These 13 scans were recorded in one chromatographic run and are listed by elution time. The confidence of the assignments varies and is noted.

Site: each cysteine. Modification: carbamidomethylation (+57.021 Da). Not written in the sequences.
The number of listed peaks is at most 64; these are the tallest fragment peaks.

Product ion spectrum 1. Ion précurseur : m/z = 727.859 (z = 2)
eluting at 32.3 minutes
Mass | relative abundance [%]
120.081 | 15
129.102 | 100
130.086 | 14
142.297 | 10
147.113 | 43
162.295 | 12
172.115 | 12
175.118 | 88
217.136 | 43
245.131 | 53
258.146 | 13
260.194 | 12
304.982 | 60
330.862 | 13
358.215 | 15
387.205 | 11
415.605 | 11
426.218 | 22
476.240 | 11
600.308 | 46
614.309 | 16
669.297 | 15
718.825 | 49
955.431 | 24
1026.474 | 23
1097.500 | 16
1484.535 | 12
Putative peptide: MLLAAGSAAAGN[Deamidated]NHR (confident, 98%)
Explained intensity: 39%
Bonds covered: 7 of 14
Peak annotations: 175.118 y_1; 245.131 b_2; 217.136 a_2; 955.431 y_10; 1026.474 y_11; 426.218 y_3; 1097.500 y_12; 358.215 b_3; 669.297 y_6

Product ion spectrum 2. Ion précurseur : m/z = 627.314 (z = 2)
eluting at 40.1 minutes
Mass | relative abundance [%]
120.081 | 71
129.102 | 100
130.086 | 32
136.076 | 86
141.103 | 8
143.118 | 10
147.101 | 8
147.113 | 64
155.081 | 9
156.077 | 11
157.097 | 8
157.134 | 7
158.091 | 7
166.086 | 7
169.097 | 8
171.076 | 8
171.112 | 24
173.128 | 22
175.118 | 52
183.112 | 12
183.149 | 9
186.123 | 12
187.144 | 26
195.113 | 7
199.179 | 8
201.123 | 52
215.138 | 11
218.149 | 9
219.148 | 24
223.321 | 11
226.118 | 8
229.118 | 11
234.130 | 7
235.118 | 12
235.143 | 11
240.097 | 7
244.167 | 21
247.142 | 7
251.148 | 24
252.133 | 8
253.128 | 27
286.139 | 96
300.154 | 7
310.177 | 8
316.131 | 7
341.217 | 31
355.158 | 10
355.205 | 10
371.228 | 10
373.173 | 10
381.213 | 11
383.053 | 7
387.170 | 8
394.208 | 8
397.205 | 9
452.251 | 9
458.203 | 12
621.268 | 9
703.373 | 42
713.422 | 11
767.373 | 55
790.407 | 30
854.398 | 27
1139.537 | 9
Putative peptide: LGDLSPAM[Oxidation]AAYK at M+1 (confident, 98%)
Explained intensity: 50%
Bonds covered: 9 of 11
Peak annotations: 129.102 y_1-H2O; 286.139 b_3; 136.076 imm. Y; 147.113 y_1; 767.373 y_7; 703.373 y_7-CH4SO; 130.086 y_1-NH3; 790.407 y_8-CH4SO; 854.398 y_8; 171.112 b_2; 458.203 int(PAM[Oxidation]AA); 381.213 y_3; 143.118 a_2; 373.173 int(GDLS); 621.268 int(PAM[Oxidation]AAY); 452.251 y_4; 1139.537 y_11; 310.177 y_2; 387.170 int(PAM[Oxidation]A); 316.131 int(PAM[Oxidation])

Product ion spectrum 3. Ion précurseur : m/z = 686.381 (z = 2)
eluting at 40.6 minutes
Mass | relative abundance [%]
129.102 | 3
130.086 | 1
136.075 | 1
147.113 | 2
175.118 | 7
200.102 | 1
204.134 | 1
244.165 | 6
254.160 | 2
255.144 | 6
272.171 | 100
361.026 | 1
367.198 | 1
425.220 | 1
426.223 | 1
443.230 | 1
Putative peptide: no confident match

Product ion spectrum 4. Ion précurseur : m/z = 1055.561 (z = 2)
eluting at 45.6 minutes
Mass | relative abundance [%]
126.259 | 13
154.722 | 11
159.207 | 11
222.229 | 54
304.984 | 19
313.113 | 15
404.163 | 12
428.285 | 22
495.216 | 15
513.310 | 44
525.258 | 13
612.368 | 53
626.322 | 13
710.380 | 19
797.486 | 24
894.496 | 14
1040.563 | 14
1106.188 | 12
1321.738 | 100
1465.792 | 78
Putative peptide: LGGSESIGSPALQDGKPSPLAK at M+1 (fairly confident, 90%)
Explained intensity: 55%
Bonds covered: 6 of 21
Peak annotations: 1321.738 y_13; 1465.792 y_15; 612.368 y_6; 797.486 y_8; 428.285 y_4; 1040.563 y_10; 894.496 y_9-H2O

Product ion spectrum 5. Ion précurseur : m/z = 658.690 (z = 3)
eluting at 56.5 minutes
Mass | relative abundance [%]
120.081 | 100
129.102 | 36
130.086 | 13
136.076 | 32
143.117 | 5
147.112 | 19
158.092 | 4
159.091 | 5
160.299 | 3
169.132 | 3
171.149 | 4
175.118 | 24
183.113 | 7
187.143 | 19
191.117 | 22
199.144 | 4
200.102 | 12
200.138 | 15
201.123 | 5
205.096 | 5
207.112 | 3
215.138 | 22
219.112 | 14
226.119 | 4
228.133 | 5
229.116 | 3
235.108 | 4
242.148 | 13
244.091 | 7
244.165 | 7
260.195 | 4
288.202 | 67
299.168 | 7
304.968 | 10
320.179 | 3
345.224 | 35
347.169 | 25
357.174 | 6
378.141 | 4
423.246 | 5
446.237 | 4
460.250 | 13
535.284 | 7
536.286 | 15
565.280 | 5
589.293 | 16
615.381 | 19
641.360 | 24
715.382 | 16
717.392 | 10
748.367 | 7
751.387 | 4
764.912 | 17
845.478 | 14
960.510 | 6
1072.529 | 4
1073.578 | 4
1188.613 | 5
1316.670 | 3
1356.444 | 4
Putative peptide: FAQVVLQDLDKKEN[Deamidated]GLR (confident, 99%)
Explained intensity: 65%
Bonds covered: 15 of 16
Peak annotations: 120.081 imm. F; 288.202 y_2; 345.224 y_3; 347.169 b_3; 175.118 y_1; 641.360 b_6-NH3; 191.117 a_2; 764.912 y_13^2+; 589.293 y_5; 715.382 y_12^2+; 200.138 int(QV-CO); 845.478 y_7; 219.112 b_2; 242.148 int(LQ); 460.250 y_4; 200.102 int(AQ); 717.392 y_6; 244.091 int(QD); 299.168 int(AQV); 357.174 int(LQD); 960.510 y_8; 1188.613 y_10; 201.123 int(DL-CO); 228.133 int(QV); 423.246 y_7^2+; 171.149 int(VV-CO); 158.092 y_1-NH3; 446.237 b_4; 199.144 int(VV); 1073.578 y_9; 229.116 int(DL); 1316.670 y_11

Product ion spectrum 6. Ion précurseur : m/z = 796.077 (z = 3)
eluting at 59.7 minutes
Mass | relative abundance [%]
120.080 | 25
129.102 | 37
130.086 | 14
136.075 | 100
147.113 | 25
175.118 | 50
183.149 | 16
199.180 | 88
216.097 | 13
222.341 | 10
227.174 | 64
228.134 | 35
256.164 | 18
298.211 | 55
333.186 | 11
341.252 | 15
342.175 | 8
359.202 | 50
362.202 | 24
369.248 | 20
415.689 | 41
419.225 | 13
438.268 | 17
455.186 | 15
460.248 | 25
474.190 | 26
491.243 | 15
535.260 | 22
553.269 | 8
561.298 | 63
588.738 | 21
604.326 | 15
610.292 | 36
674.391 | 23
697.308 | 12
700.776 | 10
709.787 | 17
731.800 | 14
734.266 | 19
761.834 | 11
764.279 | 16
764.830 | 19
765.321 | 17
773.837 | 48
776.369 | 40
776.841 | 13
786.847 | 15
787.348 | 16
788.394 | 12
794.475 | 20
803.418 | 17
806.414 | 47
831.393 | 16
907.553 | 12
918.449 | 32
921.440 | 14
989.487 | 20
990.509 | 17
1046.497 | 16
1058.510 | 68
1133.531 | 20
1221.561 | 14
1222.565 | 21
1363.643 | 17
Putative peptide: KLVNPLELGNSSSQDEITTPSR at M+1 (confident, 99%)
Explained intensity: 22%
Bonds covered: 12 of 21
Peak annotations: 561.298 y_5; 175.118 y_1; 359.202 y_3; 918.449 y_8; 460.248 y_4; 674.391 y_6; 794.475 b_7; 1133.531 y_10; 803.418 y_7; 438.268 b_4-NH3; 1046.497 y_9; 341.252 b_3; 907.553 b_8; 342.175 y_3-NH3

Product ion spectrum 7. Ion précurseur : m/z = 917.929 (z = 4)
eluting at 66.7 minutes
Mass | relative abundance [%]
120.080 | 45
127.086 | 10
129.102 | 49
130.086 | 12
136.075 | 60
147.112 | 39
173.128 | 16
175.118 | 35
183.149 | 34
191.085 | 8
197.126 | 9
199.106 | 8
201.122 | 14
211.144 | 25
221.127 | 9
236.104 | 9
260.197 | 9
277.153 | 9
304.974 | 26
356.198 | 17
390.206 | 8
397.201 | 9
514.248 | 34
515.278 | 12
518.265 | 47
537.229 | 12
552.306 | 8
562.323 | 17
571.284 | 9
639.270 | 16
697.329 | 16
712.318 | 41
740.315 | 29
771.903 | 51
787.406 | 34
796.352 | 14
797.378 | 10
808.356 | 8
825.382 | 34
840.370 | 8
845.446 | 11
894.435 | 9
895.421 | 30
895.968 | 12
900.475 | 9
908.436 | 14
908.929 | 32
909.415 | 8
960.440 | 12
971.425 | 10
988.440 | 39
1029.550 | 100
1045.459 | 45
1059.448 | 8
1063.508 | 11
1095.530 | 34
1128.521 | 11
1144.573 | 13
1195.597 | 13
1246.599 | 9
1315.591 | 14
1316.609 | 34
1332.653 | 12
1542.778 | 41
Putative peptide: QARPEN[Deamidated]GAYGPSSMDQSVTFPLSTDPSGSRPLMGK at M+2 (fairly confident, 90%)
Explained intensity: 56%
Bonds covered: 13 of 34
Peak annotations: 1029.550 y_10; 136.075 imm. Y; 771.903 y_15^2+; 129.102 y_1-H2O; 120.080 imm. F; 1045.459 b_10; 1542.778 y_15; 147.112 y_1; 988.440 b_9; 514.248 int(PLSTD); 1316.609 b_13; 825.382 b_8; 183.149 int(PL-CO); 211.144 int(PL); 356.198 b_3; 697.329 b_6; 173.128 int(VT-CO); 201.122 int(VT); 1144.573 y_11; 1332.653 y_13; 515.278 y_10^2+; 130.086 y_1-NH3; 895.968 y_17^2+; 845.446 y_16^2+; 971.425 b_9-NH3; 808.356 b_8-NH3

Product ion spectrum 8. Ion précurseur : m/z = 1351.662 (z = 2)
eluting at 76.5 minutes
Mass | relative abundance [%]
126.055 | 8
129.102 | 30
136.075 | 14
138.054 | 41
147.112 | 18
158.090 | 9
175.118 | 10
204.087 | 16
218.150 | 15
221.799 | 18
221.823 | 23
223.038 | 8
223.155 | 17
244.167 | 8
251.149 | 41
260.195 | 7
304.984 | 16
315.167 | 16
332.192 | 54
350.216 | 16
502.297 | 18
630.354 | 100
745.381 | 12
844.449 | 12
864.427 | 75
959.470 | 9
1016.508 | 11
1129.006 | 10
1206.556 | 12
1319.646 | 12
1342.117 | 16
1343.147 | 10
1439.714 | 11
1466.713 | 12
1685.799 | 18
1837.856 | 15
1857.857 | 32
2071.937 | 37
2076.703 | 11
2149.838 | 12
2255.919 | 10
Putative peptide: HLVGGERDPMNLFAFGDVDGAGINAK at M+2 (confident, 99%)
Explained intensity: 56%
Bonds covered: 14 of 25
Peak annotations: 630.354 y_7; 864.427 b_8; 332.192 y_3; 251.149 b_2; 129.102 y_1-H2O; 502.297 y_5; 147.112 y_1; 223.155 a_2; 315.167 y_3-NH3; 350.216 b_3; 218.150 y_2; 745.381 y_8; 1319.646 b_12; 844.449 y_9; 1466.713 b_13; 1206.556 b_11; 959.470 y_10

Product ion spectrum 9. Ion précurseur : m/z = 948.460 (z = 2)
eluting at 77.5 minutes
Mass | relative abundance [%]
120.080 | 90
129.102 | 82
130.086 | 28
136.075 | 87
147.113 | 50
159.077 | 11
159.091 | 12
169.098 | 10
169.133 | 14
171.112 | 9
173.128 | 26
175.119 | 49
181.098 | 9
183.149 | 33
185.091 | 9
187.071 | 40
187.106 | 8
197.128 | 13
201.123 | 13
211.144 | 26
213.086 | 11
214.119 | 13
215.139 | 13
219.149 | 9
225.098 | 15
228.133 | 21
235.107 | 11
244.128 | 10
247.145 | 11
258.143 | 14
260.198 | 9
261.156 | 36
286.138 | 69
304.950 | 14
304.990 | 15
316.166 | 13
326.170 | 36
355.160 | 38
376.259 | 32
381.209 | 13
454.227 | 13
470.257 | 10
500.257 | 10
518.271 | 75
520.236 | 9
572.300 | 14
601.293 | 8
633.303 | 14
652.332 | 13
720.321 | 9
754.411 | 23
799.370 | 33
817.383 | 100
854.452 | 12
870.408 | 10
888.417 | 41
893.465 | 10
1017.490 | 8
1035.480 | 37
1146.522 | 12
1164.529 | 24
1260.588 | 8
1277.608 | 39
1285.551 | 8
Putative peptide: GEVFSVLEFAPSN[Deamidated]HSFK (confident, 98%)
Explained intensity: 59%
Bonds covered: 13 of 16
Peak annotations: 817.383 y_7; 120.080 imm. F; 129.102 y_1-H2O; 518.271 y_4; 286.138 b_3; 147.113 y_1; 888.417 y_8; 187.071 b_2; 1277.608 y_11; 1035.480 y_9; 799.370 y_7-H2O; 130.086 y_1-NH3; 1164.529 y_10; 225.098 int(HS); 633.303 y_5; 258.143 a_3; 381.209 y_3; 316.166 int(FAP); 1146.522 y_10-H2O; 235.107 int(FS); 247.145 int(VF); 159.077 a_2; 500.257 y_4-H2O; 169.098 int(AP); 870.408 y_8-H2O; 219.149 int(VF-CO); 520.236 b_5; 185.091 int(PS); 720.321 y_6; 1017.490 y_9-H2O; 187.106 int(SV); 1260.588 y_11-NH3; 601.293 b_6-H2O

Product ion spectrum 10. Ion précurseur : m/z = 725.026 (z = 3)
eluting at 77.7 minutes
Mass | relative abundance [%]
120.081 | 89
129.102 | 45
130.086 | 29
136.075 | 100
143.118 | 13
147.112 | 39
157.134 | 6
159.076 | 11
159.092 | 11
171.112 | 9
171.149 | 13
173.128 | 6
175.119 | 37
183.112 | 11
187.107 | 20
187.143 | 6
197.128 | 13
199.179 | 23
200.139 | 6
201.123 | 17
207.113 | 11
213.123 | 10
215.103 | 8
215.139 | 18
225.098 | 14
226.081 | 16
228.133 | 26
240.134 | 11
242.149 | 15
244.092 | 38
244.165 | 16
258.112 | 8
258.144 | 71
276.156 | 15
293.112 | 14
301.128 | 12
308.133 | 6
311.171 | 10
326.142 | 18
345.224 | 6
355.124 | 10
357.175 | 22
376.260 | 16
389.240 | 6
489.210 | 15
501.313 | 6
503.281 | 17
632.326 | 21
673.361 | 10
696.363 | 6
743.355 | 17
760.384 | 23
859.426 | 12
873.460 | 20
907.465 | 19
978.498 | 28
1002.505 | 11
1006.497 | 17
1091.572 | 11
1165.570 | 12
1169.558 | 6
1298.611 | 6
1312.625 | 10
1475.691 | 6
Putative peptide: SGLITSHYFYELQENLEK at M+2 (confident, 98%)
Explained intensity: 73%
Bonds covered: 12 of 17
Peak annotations: 136.075 imm. Y; 120.081 imm. F; 258.144 b_3; 129.102 y_1-H2O; 147.112 y_1; 244.092 int(EN); 130.086 y_1-NH3; 978.498 a_9; 228.133 int(NL); 760.384 y_6; 357.175 int(ENL); 632.326 y_5; 873.460 y_7; 215.139 int(IT); 503.281 y_4; 1006.497 b_9; 743.355 y_6-NH3; 226.081 int(EN-H2O); 276.156 y_2; 489.210 int(TSHY); 242.149 int(LQ); 225.098 int(SH); 293.112 int(YE); 143.118 int(GL-CO); 197.128 int(IT-H2O); 301.128 int(HY); 859.426 b_8; 1165.570 y_9; 1002.505 y_8; 240.134 b_3-H2O; 1312.625 y_10; 171.112 int(GL); 1475.691 y_11; 200.139 int(NL-CO); 1169.558 b_10; 696.363 b_7; 187.143 int(IT-CO); 1298.611 b_11; 389.240 y_3

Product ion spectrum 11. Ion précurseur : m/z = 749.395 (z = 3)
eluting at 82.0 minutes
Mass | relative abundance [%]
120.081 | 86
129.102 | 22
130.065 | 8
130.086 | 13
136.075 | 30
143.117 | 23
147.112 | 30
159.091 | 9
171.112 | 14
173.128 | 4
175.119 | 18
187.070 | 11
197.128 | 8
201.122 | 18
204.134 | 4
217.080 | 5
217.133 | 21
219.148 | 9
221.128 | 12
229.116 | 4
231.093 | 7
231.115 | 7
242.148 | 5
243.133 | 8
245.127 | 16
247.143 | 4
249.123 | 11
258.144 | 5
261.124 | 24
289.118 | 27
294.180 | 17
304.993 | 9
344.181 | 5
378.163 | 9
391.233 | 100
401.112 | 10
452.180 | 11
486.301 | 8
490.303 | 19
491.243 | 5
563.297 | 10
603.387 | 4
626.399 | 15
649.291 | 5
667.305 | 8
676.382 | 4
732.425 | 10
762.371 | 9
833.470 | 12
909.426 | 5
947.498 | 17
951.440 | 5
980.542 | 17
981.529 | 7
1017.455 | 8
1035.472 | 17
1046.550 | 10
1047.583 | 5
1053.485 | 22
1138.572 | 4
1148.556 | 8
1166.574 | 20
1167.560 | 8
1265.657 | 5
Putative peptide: EVAEHTLESGLVFTELVPFK at M+1 (confident, 99%)
Explained intensity: 68%
Bonds covered: 13 of 19
Peak annotations: 391.233 y_3; 120.081 imm. F; 147.112 y_1; 143.117 int(VA-CO); 1053.485 b_10; 129.102 y_1-H2O; 217.133 int(PF-CO); 1166.574 b_11; 490.303 y_4; 201.122 a_2; 1035.472 b_10-H2O; 294.180 y_2; 980.542 y_8; 245.127 int(PF); 171.112 int(VA); 130.086 y_1-NH3; 833.470 y_7; 221.128 int(FT-CO); 249.123 int(FT); 732.425 y_6; 378.163 int(FTE); 219.148 int(VF-CO); 762.371 b_7-H2O; 667.305 b_6; 243.133 int(LE); 1148.556 b_11-H2O; 197.128 int(VP); 649.291 b_6-H2O; 258.144 int(SGL); 217.080 int(ES); 1265.657 b_12; 344.181 int(TLE); 909.426 b_8; 1138.572 a_11; 247.143 int(VF); 229.116 b_2; 603.387 y_5

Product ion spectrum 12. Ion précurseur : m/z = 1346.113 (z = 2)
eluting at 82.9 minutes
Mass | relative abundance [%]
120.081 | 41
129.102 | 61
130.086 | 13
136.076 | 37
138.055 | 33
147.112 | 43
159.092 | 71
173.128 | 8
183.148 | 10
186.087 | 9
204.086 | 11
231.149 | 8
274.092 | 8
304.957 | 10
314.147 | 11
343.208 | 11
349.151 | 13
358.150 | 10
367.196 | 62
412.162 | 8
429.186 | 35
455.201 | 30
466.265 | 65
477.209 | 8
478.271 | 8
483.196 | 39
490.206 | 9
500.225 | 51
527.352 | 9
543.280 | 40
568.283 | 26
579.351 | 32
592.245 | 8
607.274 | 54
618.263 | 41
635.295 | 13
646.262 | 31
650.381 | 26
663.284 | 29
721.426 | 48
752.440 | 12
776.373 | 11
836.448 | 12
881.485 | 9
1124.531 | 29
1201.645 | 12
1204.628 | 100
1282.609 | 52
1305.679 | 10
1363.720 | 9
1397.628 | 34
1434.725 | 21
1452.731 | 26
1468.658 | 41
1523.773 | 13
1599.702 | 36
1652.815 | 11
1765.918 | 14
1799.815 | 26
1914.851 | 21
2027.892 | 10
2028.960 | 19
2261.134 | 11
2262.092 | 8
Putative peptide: AGWNAYIDSLMADGTCQDAAIVGYK at M+1 (confident, 99%)
Explained intensity: 58%
Bonds covered: 17 of 24
Peak annotations: 159.092 imm. W; 466.265 y_4; 367.196 y_3; 129.102 y_1-H2O; 1282.609 y_12; 500.225 b_5; 721.426 y_7; 147.112 y_1; 1468.658 y_14; 483.196 b_5-NH3; 136.076 imm. Y; 1599.702 y_15; 429.186 b_4; 1397.628 y_13; 579.351 y_5; 646.262 b_6-NH3; 1124.531 y_10; 663.284 b_6; 650.381 y_6; 1799.815 y_17; 1914.851 y_18; 349.151 int(NAY); 130.086 y_1-NH3; 836.448 y_8; 776.373 b_7; 358.150 int(GWN); 186.087 int(NA); 412.162 b_4-NH3

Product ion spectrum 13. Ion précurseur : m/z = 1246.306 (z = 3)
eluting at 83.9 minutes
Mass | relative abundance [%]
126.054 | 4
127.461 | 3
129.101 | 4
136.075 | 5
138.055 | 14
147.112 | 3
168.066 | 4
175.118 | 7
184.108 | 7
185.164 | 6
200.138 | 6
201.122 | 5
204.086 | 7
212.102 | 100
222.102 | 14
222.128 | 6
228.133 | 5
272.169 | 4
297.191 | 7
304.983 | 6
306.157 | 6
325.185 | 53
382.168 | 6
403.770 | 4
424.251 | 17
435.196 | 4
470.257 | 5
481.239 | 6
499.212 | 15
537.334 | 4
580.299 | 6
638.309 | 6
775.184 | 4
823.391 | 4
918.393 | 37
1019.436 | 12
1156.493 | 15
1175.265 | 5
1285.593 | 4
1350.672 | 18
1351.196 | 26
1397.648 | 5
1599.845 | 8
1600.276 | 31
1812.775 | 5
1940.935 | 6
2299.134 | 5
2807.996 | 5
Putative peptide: VIPNLPSEGQPALVEIHSLETLLQHTPEQEEMR at M+2 (fairly confident, 85%) or VIPNLPSEGQ[Deamidated]PALVEIHSLETLLQHTPEQEEMR at M+1 (doubtful, 5%)
Either deamidation, or the instrument picked a heavier isotope.
Explained intensity: 39%
Bonds covered: 11 of 32
Peak annotations under the best match: 325.185 int(IPN); 918.393 y_7; 1350.672 y_23^2+; 424.251 b_4; 1156.493 y_9; 499.212 int(PSEGQ); 1019.436 y_8; 175.118 y_1; 638.309 int(PNLPSE); 185.164 a_2; 306.157 y_2; 1940.935 y_16; 1397.648 y_11; 537.334 b_5; 435.196 y_3

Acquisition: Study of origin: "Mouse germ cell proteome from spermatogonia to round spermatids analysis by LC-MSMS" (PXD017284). Taxon: Mus musculus. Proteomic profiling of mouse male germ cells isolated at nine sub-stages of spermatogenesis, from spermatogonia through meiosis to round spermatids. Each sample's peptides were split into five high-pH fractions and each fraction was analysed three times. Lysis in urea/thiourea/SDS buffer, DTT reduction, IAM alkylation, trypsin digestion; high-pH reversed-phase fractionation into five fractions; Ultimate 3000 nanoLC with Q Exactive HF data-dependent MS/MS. Conditions of this sample: material: male germ cells; fraction: fraction 3. Proteins were proteolysed with trypsin. Instrument and fragmentation method: Q Exactive HF, HCD.